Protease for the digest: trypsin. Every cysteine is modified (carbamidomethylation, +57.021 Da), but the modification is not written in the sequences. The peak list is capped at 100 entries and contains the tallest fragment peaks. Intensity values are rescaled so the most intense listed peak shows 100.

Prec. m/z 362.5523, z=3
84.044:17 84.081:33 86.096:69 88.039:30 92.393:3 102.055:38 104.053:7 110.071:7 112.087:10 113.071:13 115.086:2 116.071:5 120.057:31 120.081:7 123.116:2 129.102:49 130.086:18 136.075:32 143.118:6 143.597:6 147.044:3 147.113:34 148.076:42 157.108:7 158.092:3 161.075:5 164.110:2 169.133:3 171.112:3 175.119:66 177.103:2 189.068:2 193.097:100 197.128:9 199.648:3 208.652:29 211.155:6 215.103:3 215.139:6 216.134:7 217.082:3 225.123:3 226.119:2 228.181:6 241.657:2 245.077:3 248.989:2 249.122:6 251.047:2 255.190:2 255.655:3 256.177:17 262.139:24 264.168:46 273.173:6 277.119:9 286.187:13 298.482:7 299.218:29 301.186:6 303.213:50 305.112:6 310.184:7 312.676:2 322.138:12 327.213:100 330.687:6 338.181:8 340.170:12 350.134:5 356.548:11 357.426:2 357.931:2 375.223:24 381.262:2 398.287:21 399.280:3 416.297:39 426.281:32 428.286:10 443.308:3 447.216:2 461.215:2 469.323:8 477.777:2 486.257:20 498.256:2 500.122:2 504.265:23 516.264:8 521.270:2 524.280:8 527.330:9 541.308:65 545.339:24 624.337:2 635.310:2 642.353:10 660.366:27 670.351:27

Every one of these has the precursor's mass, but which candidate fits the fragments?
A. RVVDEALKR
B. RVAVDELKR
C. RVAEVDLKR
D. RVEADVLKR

Answer: B (RVAVDELKR). The b and y ion matches total 6 for A, 14 for B, 8 for C and 6 for D.

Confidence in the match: firm
Identified fragments:
327.213: b3
86.096: imm L/I
175.119: y1
541.308: b5
303.213: y2
264.168: y4-H2O++
416.297: y3
102.055: imm E
84.081: imm K-NH3
426.281: b4
88.039: imm D
208.652: y3++
299.218: a3
670.351: b6
660.366: y5
545.339: y4
398.287: y3-H2O
486.257: internal DELK
84.044: imm E-H2O
256.177: b2
286.187: y2-NH3
356.548: p-H2O+++
642.353: y5-H2O
112.087: imm R-NH3
527.330: y4-H2O
524.280: b5-NH3
157.108: y1-H2O
120.081: b2-NH3++
310.184: b3-NH3
330.687: y5++
273.173: y4++
143.118: internal VA-CO
228.181: a2
143.597: y2-NH3++
217.082: internal DE-CO
215.103: internal VD
158.092: y1-NH3
171.112: internal VA
245.077: internal DE
164.110: b3++